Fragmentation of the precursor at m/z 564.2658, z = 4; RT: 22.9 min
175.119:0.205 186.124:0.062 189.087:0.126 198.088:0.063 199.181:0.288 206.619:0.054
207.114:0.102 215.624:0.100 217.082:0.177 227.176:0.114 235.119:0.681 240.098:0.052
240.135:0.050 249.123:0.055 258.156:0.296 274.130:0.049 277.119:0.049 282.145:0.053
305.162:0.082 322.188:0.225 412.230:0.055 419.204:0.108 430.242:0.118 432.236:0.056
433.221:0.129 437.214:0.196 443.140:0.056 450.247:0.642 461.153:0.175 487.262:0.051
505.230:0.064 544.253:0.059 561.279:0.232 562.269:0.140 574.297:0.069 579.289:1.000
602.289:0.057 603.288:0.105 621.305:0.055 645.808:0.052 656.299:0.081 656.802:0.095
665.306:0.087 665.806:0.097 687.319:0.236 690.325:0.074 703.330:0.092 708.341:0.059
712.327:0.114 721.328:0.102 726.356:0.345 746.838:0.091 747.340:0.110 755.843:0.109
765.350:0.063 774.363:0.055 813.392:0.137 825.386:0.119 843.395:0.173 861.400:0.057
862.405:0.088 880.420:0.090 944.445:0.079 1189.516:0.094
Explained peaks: y1 at 175.119; int ST at 189.087; b2 at 235.119; int FE-CO at 249.123; int FE at 277.119; y2-NH3 at 305.162; y2 at 322.188; b4-H2O at 419.204; y3-H2O at 432.236; y3-NH3 at 433.221; b4 at 437.214; y3 at 450.247; y4-H2O at 561.279; y4-NH3 at 562.269; y4 at 579.289; b6-H2O at 603.288; b6 at 621.305; b7-H2O at 690.325; b14-H2O^2+ at 712.327; b14^2+ at 721.328; y5 at 726.356; b15-H2O^2+ at 755.843; y13-NH3^2+ at 765.350; y6 at 813.392; b9-H2O at 862.405; b9 at 880.420; y10 at 1189.516
Proposed sequence: HPTTPSSTAK(+57.02)SSSDSFEQFR
Posterior probability: 0.80
Next best: HPTTPSSTAKSSSD(+57.02)SFEQFR - 0.10
Positional isomers that this scan does not fully resolve.
Protein match: Bromodomain-containing protein 4 (BRD4, O60885) | Protein positions: 1209-1228

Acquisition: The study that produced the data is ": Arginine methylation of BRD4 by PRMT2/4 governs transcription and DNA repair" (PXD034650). The material is from Homo sapiens. Sample conditions: strain: HEK293T; material: Myc-BRD4 immunoprecipitate gel band; genotype: overexpression of Myc-BRD4. Peptides were produced with trypsin as the protease. The fragmentation method was HCD, and the measurements were made on Orbitrap Fusion Lumos.